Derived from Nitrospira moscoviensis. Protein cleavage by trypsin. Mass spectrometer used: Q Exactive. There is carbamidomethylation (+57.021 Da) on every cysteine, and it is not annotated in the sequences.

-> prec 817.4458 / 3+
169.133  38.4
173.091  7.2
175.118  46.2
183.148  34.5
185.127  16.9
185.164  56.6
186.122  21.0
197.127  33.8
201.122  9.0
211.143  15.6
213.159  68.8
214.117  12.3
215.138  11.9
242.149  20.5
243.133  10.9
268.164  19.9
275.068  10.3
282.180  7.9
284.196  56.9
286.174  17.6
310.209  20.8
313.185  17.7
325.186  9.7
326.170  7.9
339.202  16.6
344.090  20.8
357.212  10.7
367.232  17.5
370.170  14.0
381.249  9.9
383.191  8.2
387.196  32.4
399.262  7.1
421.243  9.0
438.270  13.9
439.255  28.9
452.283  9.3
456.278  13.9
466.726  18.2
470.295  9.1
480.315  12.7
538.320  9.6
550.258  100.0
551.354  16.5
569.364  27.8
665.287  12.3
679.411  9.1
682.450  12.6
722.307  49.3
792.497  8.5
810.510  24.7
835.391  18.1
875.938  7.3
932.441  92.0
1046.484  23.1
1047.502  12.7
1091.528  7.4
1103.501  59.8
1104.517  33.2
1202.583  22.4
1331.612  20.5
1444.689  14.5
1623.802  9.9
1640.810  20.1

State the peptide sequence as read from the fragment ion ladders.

The precursor, m/z 817.4458 with charge state 3+, has neutral mass 2449.316 Da.

The y series is read from the C-terminus and starts from water plus a proton (19.018):
y1 175.118: +156.100 = R
y3 387.196: +212.078 = a gap consistent with D + P
y4 550.258: +163.062 = Y
y5 665.287: +115.029 = D
y6 722.307: +57.020 = G
y7 835.391: +113.084 = L/I
y8 932.441: +97.050 = P
y9 1046.484: +114.043 = N
y10 1103.501: +57.017 = G
y11 1202.583: +99.082 = V
y12 1331.612: +129.029 = E
y13 1444.689: +113.077 = L/I
y15 1640.810: +196.121 = a gap consistent with P + V
Final y -> MH+: 809.51 = a gap that this step does not resolve

b series, reading in from the N-terminus, initial value a proton (1.007):
b2 213.159: +212.152 = a gap consistent with L/I + V
b3 284.196: +71.037 = A
b 569.364: +285.168 = a gap that this step does not resolve
b 682.450: +113.086 = L/I
b 810.510: +128.060 = Q

So far the sequence reads <gap 212.152>A<gap 285.168>LQ<gap 196.121>LEVGNPLGDY<gap 212.078>R, with masses in place of the unread parts. Any L could be I.

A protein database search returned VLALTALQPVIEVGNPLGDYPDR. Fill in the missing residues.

212.152 = VL (calculated 212.152)
285.168 = LTA (calculated 285.169)
196.121 = PV (calculated 196.121)
212.078 = PD (calculated 212.080)
Peptide mass: 2449.322 Da (calculated).

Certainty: very strong
Assigned peaks: 550.258 is y4, 932.441 is y8, 213.159 is b2, 1103.501 is y10, 284.196 is b3, 185.164 is a2, 722.307 is y6, 175.118 is y1, 169.133 is internal PV-28, 183.148 is internal PL-28, 197.127 is internal PV, 387.196 is y3, 439.255 is internal PVIE, 569.364 is b6, 810.510 is b8, 1046.484 is y9, 1202.583 is y11, 310.209 is internal PVI, 242.149 is internal LQ, 1331.612 is y12, 1640.810 is y15, 268.164 is internal PLG, 466.726 is y8^2, 835.391 is y7, 313.185 is internal ALQ, 286.174 is internal ALT, 185.127 is internal LA, 339.202 is internal LQP, 551.354 is b6-18, 211.143 is internal PL, 1444.689 is y13, 370.170 is y3-17, 438.270 is internal LQPV, 480.315 is b5-18, 682.450 is b7, 665.287 is y5, 215.138 is internal LT, 243.133 is internal IE, 357.212 is internal ALTA, 1623.802 is y15-17, 325.186 is internal QPV, 538.320 is internal PVIEV, 792.497 is b8-18, 383.191 is internal PLGD, 875.938 is y16-18^2, 173.091 is internal TA, 399.262 is internal LALT